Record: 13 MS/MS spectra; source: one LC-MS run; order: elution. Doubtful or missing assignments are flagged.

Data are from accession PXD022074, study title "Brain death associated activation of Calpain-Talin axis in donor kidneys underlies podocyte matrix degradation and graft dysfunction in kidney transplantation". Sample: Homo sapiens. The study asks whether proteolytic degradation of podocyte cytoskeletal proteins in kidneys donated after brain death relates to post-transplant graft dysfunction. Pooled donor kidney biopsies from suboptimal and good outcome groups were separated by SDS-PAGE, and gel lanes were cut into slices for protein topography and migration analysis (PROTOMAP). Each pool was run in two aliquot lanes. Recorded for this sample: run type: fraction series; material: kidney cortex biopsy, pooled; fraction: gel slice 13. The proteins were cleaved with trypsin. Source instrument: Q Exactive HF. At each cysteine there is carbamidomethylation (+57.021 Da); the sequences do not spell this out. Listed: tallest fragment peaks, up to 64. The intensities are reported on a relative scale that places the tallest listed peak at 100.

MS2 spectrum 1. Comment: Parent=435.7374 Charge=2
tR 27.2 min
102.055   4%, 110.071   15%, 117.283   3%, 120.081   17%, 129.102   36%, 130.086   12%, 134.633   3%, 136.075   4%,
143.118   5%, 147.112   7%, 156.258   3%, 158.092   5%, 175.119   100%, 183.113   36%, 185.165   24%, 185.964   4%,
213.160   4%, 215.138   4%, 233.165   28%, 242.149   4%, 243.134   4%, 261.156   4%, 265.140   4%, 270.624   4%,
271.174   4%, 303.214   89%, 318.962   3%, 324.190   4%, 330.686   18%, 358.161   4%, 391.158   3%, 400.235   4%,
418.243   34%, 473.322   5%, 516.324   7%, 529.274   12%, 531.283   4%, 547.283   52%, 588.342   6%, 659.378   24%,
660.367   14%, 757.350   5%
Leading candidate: (-17.03)-QVIEDKR
Reliability: secure
Chemical formula: C37H63N11O13 | Monoisotopic mass: 869.4607 Da | Bonds covered: 5 of 6 | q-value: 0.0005 | Protein match: UDP-glucuronosyltransferase 3A1 (UGT3A1, Q6NUS8) | Residues: 426-432 | Protein's organism: Homo sapiens | Precursor neutral mass: 869.460 Da
Marked peaks:
m/z 175.119: y1
m/z 303.214: y2
m/z 547.283: y4
m/z 183.113: a2
m/z 418.243: y3
m/z 185.165: internal VI-CO
m/z 330.686: y5++
m/z 660.367: y5
m/z 529.274: y4-H2O
m/z 158.092: y1-NH3
m/z 215.138: internal IE-CO
m/z 213.160: internal VI
m/z 102.055: Imm-E
m/z 243.134: internal IE
m/z 265.140: y4-H2O++
m/z 358.161: internal IED
m/z 324.190: b3
m/z 400.235: y3-H2O

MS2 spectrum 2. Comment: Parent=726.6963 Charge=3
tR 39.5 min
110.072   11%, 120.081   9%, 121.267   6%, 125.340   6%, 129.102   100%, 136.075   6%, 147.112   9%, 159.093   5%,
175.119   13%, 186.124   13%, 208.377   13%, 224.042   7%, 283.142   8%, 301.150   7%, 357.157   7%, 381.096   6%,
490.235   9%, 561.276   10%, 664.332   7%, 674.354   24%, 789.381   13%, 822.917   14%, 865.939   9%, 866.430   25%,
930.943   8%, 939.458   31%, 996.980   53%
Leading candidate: GKDFSGRPQMATLDIASNNR
Reliability: probable
Chemical formula: C90H148N30O31S | Monoisotopic mass: 2177.0647 Da | Bonds covered: 8 of 19 | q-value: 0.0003 | Protein match: Steroid 17-alpha-hydroxylase/17,20 lyase (CYP17A1, P05093) | Residues: 90-109 | Protein's organism: Homo sapiens | Precursor neutral mass: 2177.067 Da
Marked peaks:
m/z 996.980: y18++
m/z 939.458: y17++
m/z 674.354: y6
m/z 789.381: y7
m/z 175.119: y1
m/z 186.124: b2
m/z 561.276: y5
m/z 490.235: y4
m/z 865.939: y16++
m/z 120.081: Imm-F
m/z 283.142: b3-H2O
m/z 930.943: y17-NH3++
m/z 357.157: internal PQM
m/z 301.150: b3

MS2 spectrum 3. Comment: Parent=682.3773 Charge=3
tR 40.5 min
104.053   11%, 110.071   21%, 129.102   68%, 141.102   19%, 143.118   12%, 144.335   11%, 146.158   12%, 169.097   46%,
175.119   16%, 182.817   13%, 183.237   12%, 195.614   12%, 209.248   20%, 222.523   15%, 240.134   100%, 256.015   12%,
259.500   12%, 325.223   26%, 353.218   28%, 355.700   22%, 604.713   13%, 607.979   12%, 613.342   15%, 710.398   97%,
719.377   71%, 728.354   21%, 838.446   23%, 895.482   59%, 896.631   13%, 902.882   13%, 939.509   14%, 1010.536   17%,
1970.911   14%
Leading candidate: AAIPAALPSDKATGAPGAGPGVR
Reliability: probable
Chemical formula: C89H149N27O28 | Monoisotopic mass: 2044.1065 Da | Bonds covered: 9 of 22 | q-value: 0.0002 | Protein match: Sterol 26-hydroxylase, mitochondrial (CYP27A1, Q02318) | Residues: 29-51 | Protein's organism: Homo sapiens | Precursor neutral mass: 2044.110 Da
Marked peaks:
m/z 240.134: internal PAA
m/z 710.398: y8
m/z 719.377: y16++
m/z 895.482: y20++
m/z 169.097: internal PA
m/z 353.218: b4
m/z 325.223: a4
m/z 838.446: y10
m/z 355.700: y8++
m/z 141.102: internal PA-CO
m/z 1010.536: y12
m/z 175.119: y1
m/z 613.342: y7
m/z 939.509: y11

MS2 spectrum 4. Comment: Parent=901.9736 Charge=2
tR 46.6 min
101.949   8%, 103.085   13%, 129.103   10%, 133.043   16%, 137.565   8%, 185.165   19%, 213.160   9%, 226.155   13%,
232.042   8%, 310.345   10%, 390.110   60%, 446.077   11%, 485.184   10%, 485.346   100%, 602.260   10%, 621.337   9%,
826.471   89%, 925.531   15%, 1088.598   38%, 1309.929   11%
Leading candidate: VLCGGDIYVPEDPKLK
Reliability: probable
Chemical formula: C81H131N19O25S | Monoisotopic mass: 1801.9284 Da | Bonds covered: 6 of 15 | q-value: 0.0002 | Protein match: 4-trimethylaminobutyraldehyde dehydrogenase (ALDH9A1, P49189) | Residues: 353-368 | Protein's organism: Homo sapiens | Precursor neutral mass: 1801.933 Da
Marked peaks:
m/z 485.346: y4
m/z 826.471: y7
m/z 390.110: internal CGGD
m/z 1088.598: y9
m/z 185.165: a2
m/z 133.043: Imm-C(cam)
m/z 925.531: y8
m/z 226.155: internal PK
m/z 129.103: y1-H2O
m/z 602.260: b6
m/z 213.160: b2

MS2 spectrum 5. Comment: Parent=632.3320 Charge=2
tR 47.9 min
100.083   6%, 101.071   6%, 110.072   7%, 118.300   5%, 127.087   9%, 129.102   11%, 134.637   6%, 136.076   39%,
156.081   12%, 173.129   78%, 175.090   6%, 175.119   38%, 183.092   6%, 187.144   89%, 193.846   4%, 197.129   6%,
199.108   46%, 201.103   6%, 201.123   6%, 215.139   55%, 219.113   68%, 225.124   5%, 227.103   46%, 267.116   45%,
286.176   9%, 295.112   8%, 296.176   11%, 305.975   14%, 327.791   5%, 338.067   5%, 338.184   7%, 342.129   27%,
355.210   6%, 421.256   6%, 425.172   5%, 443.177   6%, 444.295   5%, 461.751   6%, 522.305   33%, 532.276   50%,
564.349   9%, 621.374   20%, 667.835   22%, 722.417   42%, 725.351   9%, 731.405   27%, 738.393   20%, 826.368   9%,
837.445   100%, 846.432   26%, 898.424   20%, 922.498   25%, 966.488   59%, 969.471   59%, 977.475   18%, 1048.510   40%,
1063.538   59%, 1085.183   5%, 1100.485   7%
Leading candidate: SIPEDTVTFVR
Reliability: secure
Chemical formula: C56H90N14O19 | Monoisotopic mass: 1262.6507 Da | Bonds covered: 8 of 10 | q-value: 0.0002 | Protein match: Sterol 26-hydroxylase, mitochondrial (CYP27A1, Q02318) | Residues: 232-242 | Protein's organism: Homo sapiens | Precursor neutral mass: 1262.649 Da
Marked peaks:
m/z 837.445: y7
m/z 173.129: a2
m/z 966.488: y8
m/z 1063.538: y9
m/z 532.276: y9++
m/z 722.417: y6
m/z 175.119: y1
m/z 522.305: y4
m/z 342.129: internal PED
m/z 621.374: y5
m/z 421.256: y3
m/z 201.123: b2
m/z 443.177: internal PEDT

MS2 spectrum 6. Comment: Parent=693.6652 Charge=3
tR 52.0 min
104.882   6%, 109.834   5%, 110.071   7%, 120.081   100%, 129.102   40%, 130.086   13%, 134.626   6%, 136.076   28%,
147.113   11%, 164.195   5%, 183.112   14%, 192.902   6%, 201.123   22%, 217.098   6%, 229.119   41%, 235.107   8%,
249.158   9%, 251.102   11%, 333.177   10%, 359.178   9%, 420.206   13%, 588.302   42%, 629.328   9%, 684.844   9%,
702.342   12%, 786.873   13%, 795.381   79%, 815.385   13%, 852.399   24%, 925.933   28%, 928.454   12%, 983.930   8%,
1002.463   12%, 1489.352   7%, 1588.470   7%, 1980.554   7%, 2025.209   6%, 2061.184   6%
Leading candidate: LDFNPDRYLQDNPASGEK
Reliability: probable
Chemical formula: C90H135N25O32 | Monoisotopic mass: 2077.9705 Da | Bonds covered: 8 of 17 | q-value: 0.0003 | Protein match: Lanosterol 14-alpha demethylase (CYP51A1, Q16850) | Residues: 425-442 | Protein's organism: Homo sapiens | Precursor neutral mass: 2077.974 Da
Marked peaks:
m/z 120.081: Imm-F
m/z 795.381: y14++
m/z 588.302: y6
m/z 229.119: b2
m/z 129.102: y1-H2O
m/z 136.076: Imm-Y
m/z 925.933: y16++
m/z 852.399: y15++
m/z 201.123: a2
m/z 130.086: y1-NH3
m/z 420.206: y4
m/z 786.873: y14-NH3++
m/z 702.342: y7
m/z 147.113: y1
m/z 333.177: y3

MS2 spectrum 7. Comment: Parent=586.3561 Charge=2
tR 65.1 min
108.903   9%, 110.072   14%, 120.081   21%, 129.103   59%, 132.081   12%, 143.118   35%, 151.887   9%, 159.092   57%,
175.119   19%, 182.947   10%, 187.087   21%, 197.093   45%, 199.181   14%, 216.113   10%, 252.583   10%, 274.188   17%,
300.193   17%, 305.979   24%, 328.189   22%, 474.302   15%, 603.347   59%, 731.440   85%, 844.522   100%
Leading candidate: (+42.01)-TAIIKEIVSR
Reliability: secure
Chemical formula: C52H94N14O16 | Monoisotopic mass: 1170.6972 Da | Bonds covered: 5 of 9 | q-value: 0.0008 | Protein match: Phosphatidylinositol 3,4,5-trisphosphate 3-phosphatase and dual-specificity protein phosphatase PTEN (PTEN, P60484) | Residues: 2-11 | Protein's organism: Homo sapiens | Precursor neutral mass: 1170.698 Da
Marked peaks:
m/z 844.522: y7
m/z 731.440: y6
m/z 603.347: y5
m/z 197.093: b2-H2O
m/z 328.189: b3
m/z 175.119: y1
m/z 300.193: a3
m/z 474.302: y4

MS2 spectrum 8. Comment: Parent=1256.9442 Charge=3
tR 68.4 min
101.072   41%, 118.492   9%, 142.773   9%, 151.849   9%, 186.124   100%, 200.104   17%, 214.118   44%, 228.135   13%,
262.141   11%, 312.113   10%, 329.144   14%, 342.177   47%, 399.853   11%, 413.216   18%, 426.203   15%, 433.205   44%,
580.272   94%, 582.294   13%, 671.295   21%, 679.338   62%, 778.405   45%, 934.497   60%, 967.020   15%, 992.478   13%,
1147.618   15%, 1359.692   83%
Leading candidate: NVQAEEMVEFSSGLKGM(+15.99)SLNLEPDNVGVVVFGNDK
Reliability: uncertain
Runners-up: NVQAEEM(+15.99)VEFSSGLKGMSLNLEPDNVGVVVFGNDK (outside chance)
The peaks do not settle the modification site.
Protein match: ATP synthase F(1) complex subunit alpha, mitochondrial (ATP5F1A, P25705) | Residues: 89-123 | Protein's organism: Homo sapiens | Precursor neutral mass: 3767.811 Da
Marked peaks (first sequence):
m/z 186.124: a2
m/z 580.272: y5
m/z 1359.692: y13
m/z 679.338: y6
m/z 934.497: y9
m/z 342.177: b3
m/z 778.405: y7
m/z 433.205: y4
m/z 214.118: b2
m/z 101.072: Imm-Q
m/z 671.295: b6
m/z 413.216: b4
m/z 200.104: internal QA
m/z 1147.618: y11
m/z 329.144: internal QAE
m/z 228.135: internal VQ
m/z 262.141: y2

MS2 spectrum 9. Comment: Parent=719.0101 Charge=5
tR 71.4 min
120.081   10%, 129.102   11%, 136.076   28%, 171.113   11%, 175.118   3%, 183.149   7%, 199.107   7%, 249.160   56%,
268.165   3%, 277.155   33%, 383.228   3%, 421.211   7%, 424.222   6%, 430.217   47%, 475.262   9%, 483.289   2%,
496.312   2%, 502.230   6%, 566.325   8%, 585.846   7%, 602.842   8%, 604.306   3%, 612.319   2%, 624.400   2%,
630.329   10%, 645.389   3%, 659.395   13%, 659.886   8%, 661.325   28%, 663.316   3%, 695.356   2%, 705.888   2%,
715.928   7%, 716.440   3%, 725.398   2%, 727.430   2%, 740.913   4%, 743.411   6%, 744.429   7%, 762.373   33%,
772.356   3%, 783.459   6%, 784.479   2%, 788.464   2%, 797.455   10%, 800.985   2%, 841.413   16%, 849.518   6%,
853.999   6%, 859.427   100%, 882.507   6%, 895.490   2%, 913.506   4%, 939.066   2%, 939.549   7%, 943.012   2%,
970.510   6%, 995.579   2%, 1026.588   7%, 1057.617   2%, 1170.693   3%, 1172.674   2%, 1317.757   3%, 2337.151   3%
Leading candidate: YIFPAHLQKPTLAIIGLIKPLGSM(+15.99)IPTGETQAR
Reliability: probable
Chemical formula: C166H272N42O44S | Monoisotopic mass: 3590.0058 Da | Bonds covered: 15 of 32 | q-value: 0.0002 | Protein match: Flavin-containing monooxygenase 1 (FMO1, Q01740) | Residues: 355-387 | Protein's organism: Homo sapiens | Precursor neutral mass: 3590.014 Da
Marked peaks:
m/z 859.427: y8
m/z 249.160: a2
m/z 430.217: y8++
m/z 762.373: y7
m/z 277.155: b2
m/z 136.076: Imm-Y
m/z 661.325: y6
m/z 841.413: y8-H2O
m/z 171.113: internal IG
m/z 120.081: Imm-F
m/z 797.455: b14++
m/z 475.262: y4
m/z 199.107: internal PT
m/z 421.211: y8-H2O++
m/z 424.222: b3
m/z 970.510: b8
m/z 882.507: b16++
m/z 853.999: b15++
m/z 502.230: internal PLGSM(+15.99)
m/z 740.913: b13++
m/z 383.228: internal PTLA
m/z 268.165: internal PLG
m/z 604.306: y5
m/z 175.118: y1
m/z 496.312: internal PTLAI
m/z 939.066: b17++
m/z 995.579: b18++
m/z 788.464: b14-H2O++
m/z 943.012: y18++

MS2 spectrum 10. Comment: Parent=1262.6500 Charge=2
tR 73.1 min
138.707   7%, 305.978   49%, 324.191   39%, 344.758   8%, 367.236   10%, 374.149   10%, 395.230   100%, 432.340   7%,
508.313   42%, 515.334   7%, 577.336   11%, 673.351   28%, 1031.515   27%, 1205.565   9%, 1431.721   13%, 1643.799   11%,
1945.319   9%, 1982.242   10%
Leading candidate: (-17.03)-QVLALCVNPDLLSSPNFPDDAKK
Reliability: probable
Chemical formula: C112H178N28O36S | Monoisotopic mass: 2523.2679 Da | Bonds covered: 8 of 22 | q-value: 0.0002 | Protein match: Alanine aminotransferase 1 (GPT, P24298) | Residues: 84-106 | Protein's organism: Homo sapiens | Precursor neutral mass: 2523.285 Da
Marked peaks:
m/z 395.230: b4
m/z 508.313: b5
m/z 324.191: b3
m/z 673.351: y6
m/z 1031.515: y9
m/z 1431.721: y13
m/z 1643.799: y15
m/z 374.149: internal CVN
m/z 367.236: a4
m/z 1205.565: y11

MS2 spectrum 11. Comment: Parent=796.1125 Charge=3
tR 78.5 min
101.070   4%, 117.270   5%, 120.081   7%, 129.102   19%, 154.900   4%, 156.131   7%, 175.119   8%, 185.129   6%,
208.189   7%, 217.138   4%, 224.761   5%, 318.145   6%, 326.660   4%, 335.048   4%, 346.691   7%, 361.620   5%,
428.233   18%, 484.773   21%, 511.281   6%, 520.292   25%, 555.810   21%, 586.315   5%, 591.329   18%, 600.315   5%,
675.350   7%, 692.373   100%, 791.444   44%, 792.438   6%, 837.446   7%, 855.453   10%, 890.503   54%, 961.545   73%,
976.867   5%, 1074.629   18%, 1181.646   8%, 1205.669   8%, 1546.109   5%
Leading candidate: ELKDAGAGLLAAAMIAVVPGYISR
Reliability: probable
Chemical formula: C107H180N28O31S | Monoisotopic mass: 2385.3090 Da | Bonds covered: 11 of 23 | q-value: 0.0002 | Protein match: Dolichyl-diphosphooligosaccharide--protein glycosyltransferase subunit STT3A (STT3A, P46977) | Residues: 137-160 | Protein's organism: Homo sapiens | Precursor neutral mass: 2385.316 Da
Marked peaks:
m/z 692.373: y6
m/z 961.545: y9
m/z 890.503: y8
m/z 791.444: y7
m/z 520.292: b11++
m/z 484.773: b10++
m/z 555.810: b12++
m/z 1074.629: y10
m/z 428.233: b9++
m/z 591.329: b13++
m/z 855.453: b9
m/z 1181.646: b13
m/z 175.119: y1
m/z 1205.669: y11
m/z 346.691: y6++
m/z 675.350: y6-NH3
m/z 837.446: b9-H2O
m/z 185.129: internal LA
m/z 511.281: b11-H2O++
m/z 318.145: internal PGY

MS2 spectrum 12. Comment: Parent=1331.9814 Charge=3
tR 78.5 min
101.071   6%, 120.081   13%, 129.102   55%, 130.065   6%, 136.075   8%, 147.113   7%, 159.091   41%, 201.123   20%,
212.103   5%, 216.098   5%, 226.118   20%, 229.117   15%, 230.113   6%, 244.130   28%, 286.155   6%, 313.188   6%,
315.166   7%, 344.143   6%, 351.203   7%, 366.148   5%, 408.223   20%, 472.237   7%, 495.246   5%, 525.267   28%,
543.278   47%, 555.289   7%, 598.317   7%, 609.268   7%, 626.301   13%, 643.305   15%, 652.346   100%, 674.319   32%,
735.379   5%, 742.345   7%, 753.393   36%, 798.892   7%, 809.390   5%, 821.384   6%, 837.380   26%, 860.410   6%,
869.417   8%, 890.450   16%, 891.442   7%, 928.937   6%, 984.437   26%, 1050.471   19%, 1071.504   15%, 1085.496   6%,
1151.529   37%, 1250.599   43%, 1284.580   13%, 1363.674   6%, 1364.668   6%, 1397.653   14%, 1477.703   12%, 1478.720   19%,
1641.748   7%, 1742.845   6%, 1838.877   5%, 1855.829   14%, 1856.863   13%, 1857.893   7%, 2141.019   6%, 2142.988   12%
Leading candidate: DLDKAMYFTQALQAGTVWVNTYNIVTCHTPFGGFK
Reliability: secure
Chemical formula: C183H269N45O52S2 | Monoisotopic mass: 3992.9230 Da | Bonds covered: 24 of 34 | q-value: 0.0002 | Protein match: Aldehyde dehydrogenase X, mitochondrial (ALDH1B1, P30837) | Residues: 452-486 | Protein's organism: Homo sapiens | Precursor neutral mass: 3992.922 Da
Marked peaks:
m/z 652.346: y6
m/z 129.102: y1-H2O
m/z 543.278: b5
m/z 1250.599: y11
m/z 159.091: Imm-W
m/z 1151.529: y10
m/z 753.393: y7
m/z 674.319: b6
m/z 244.130: internal DK
m/z 525.267: b5-H2O
m/z 984.437: b8
m/z 837.380: b7
m/z 408.223: y4
m/z 201.123: a2
m/z 1050.471: y9
m/z 890.450: y8
m/z 229.117: b2
m/z 1397.653: b12
m/z 1284.580: b11
m/z 120.081: Imm-F
m/z 1477.703: y13
m/z 136.075: Imm-Y
m/z 869.417: b16-NH3++
m/z 351.203: y3
m/z 472.237: b4
m/z 147.113: y1
m/z 798.892: b14++
m/z 315.166: internal DKA
m/z 555.289: y5
m/z 101.071: Imm-Q
m/z 1085.496: b9
m/z 286.155: internal VW
m/z 230.113: internal TQ
m/z 2141.019: y18
m/z 344.143: b3
m/z 1364.668: y12 iso1
m/z 313.188: internal QAL
m/z 1363.674: y12
m/z 366.148: internal AMY
m/z 1838.877: y16-NH3
m/z 216.098: internal NT
m/z 212.103: internal TQ-H2O
m/z 809.390: a7
m/z 735.379: y7-H2O

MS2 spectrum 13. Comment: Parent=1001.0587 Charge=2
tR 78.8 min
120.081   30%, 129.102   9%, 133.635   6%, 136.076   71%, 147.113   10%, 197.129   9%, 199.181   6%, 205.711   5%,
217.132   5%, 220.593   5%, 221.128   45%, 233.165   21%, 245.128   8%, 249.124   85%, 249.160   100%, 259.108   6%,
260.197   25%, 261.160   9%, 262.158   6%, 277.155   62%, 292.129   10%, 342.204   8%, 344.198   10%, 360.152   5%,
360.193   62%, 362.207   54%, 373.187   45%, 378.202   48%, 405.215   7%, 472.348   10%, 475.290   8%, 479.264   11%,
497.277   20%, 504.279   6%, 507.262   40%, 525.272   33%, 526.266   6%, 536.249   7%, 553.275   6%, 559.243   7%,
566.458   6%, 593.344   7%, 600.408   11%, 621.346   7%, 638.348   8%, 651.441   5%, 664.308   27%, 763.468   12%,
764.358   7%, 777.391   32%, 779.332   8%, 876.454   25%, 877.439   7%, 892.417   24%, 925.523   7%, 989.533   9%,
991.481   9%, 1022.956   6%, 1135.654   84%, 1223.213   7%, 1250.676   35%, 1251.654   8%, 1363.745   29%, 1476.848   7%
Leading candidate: YITFILDPFQYQLVIK
Reliability: secure
Chemical formula: C100H149N19O24 | Monoisotopic mass: 2000.1023 Da | Bonds covered: 11 of 15 | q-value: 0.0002 | Protein match: Cytochrome P450 7B1 (CYP7B1, O75881) | Residues: 89-104 | Protein's organism: Homo sapiens | Precursor neutral mass: 2000.103 Da
Marked peaks:
m/z 249.160: a2
m/z 249.124: internal TF
m/z 1135.654: y9
m/z 136.076: Imm-Y
m/z 360.193: b3-H2O
m/z 277.155: b2
m/z 362.207: internal ITF
m/z 378.202: b3
m/z 373.187: internal PFQ
m/z 221.128: internal TF-CO
m/z 507.262: b4-H2O
m/z 1250.676: y10
m/z 525.272: b4
m/z 777.391: internal PFQYQL
m/z 120.081: Imm-F
m/z 1363.745: y11
m/z 664.308: internal PFQYQ
m/z 260.197: y2
m/z 233.165: internal FI-CO
m/z 497.277: a4
m/z 763.468: y6
m/z 600.408: y5
m/z 472.348: y4
m/z 344.198: internal ITF-H2O
m/z 147.113: y1
m/z 292.129: internal QY
m/z 129.102: y1-H2O
m/z 261.160: internal FI
m/z 638.348: b5
m/z 475.290: internal ITFI
m/z 342.204: internal ILD
m/z 245.128: internal PF
m/z 536.249: internal PFQY
m/z 1476.848: y12
m/z 405.215: internal YQL
m/z 504.279: internal YQLV
m/z 360.152: internal DPF
m/z 217.132: internal PF-CO